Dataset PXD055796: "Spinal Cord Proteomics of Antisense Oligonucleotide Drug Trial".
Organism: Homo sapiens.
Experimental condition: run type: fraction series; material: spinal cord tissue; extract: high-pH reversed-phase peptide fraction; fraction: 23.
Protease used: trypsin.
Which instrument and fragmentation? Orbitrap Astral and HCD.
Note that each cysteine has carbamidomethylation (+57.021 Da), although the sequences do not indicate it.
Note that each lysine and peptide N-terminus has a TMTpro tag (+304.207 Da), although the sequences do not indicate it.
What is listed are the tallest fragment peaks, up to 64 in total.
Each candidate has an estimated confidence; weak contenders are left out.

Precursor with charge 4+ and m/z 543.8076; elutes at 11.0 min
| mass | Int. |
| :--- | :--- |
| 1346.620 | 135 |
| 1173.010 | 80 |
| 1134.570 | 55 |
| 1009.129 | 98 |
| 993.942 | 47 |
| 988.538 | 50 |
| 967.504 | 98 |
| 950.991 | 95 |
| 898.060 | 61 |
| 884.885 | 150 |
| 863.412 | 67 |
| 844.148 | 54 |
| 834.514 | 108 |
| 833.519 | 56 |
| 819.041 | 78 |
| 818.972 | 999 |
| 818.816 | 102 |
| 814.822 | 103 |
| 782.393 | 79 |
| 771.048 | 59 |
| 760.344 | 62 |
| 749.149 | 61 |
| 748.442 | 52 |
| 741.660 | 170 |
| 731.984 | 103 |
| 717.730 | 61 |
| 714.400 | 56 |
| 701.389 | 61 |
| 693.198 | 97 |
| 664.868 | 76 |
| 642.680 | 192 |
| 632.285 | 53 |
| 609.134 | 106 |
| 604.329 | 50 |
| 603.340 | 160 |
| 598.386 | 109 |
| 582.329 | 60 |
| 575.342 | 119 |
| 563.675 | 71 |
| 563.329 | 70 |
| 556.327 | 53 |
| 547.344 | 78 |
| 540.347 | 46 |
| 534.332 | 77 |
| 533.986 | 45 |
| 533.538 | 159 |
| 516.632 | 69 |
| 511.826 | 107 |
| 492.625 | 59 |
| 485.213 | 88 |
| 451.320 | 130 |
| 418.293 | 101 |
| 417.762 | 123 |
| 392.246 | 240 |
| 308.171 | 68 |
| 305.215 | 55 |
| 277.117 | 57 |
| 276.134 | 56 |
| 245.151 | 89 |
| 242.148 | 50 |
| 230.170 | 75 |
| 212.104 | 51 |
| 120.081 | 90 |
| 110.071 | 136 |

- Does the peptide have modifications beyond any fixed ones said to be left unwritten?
  No, there is none to report.

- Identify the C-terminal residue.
  Lysine [K].

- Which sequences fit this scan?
  1. SPNIQFEAFHVFK [99%]

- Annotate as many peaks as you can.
  110.071: H immonium; 120.081: F immonium; 305.215: intact tag; 392.246: b1; 417.762: y4++; 451.320: y1; 485.213: internal EAFH; 575.342: a3; 582.329: y7-H2O++; 598.386: y2; 603.340: b3; 664.868: y8++; 834.514: y4

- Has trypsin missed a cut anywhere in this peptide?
  Zero.

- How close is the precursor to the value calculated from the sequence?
  Expected m/z 543.8079; deviation -0.5 ppm.

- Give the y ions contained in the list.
  y1, y2, y4 and y8.

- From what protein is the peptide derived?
  Calcium-binding protein 39-like (CAB39L, Q9H9S4), residues 266 to 278.